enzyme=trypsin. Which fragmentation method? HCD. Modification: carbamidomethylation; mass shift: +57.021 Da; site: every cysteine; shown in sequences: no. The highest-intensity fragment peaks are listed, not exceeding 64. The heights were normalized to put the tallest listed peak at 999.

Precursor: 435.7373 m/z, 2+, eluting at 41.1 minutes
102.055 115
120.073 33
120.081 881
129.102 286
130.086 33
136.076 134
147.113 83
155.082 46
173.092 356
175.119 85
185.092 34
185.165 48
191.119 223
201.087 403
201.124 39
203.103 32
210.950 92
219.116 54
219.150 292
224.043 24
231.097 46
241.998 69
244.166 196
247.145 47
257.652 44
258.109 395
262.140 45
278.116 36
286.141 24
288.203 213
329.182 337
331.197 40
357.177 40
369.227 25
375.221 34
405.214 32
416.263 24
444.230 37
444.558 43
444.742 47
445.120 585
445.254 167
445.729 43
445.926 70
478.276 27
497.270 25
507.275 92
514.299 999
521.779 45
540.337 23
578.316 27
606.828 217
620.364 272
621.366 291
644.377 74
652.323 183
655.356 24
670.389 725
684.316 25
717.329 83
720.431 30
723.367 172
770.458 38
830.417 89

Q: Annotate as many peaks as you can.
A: 102.055 -> immonium E; 173.092 -> a2; 175.119 -> y1; 201.087 -> b2; 257.652 -> y4^2; 258.109 -> b3; 286.141 -> internal-EGV; 288.203 -> y2; 329.182 -> a4; 357.177 -> b4; 497.270 -> y4-NH3; 514.299 -> y4; 670.389 -> y6

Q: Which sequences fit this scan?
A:
- AEGVPELR	secure